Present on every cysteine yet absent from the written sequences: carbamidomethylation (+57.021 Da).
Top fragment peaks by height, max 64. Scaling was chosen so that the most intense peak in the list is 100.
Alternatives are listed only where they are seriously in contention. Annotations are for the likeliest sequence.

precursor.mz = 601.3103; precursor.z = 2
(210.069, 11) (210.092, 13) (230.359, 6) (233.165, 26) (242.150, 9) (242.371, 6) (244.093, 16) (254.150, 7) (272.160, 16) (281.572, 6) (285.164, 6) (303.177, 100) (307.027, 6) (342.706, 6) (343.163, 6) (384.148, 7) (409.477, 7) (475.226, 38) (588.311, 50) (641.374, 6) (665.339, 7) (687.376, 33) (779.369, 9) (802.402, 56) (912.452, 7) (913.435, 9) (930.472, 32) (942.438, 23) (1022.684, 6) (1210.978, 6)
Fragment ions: 303.177 is y2 +QR; 475.226 is y4 +GD; 588.311 is y5 +L; 687.376 is y6 +V; 802.402 is y7 +D; 930.472 is y8 +Q; 272.160 is b3 +TGL; 285.164 is y2-H2O; 912.452 is y8-H2O; 913.435 is y8-NH3; 254.150 is b3-H2O; 242.150 is internal-LQ; 244.093 is internal-QD; 343.163 is internal-QDV
Best hit: TGLQDVLGDQR (prob. 99%)
Calculated monoisotopic mass: 1200.6099 Da
Mass error: -3.2 ppm
Matched intensity: 72%
Bonds covered: 6 of 10
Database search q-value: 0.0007
From protein: Small ribosomal subunit protein uS3 (rpsC, B1XJT3)
Location: 89-99
Measured neutral mass: 1200.606 Da
Stretches of unproven order: T1-L3, G8-D9, Q10-R11

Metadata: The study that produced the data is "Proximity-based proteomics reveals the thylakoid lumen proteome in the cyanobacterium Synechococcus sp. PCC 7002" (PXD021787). The study covers Synechococcus sp. and Picosynechococcus sp. PCC 7002. Sample details: strain: PCC 7002; material: cells; medium: A+ medium, 37 °C, continuous light; treatment: biotin-phenol 2.5 mM 30 min then H2O2 10 mM 1 min (APEX2 labelling); extract: streptavidin enrichment of biotinylated proteins, on-bead trypsin digest. Enzyme used for proteolysis: trypsin. Acquired on Q Exactive HF-X. Charge deconvolution was applied to those fragments whose charge was readable.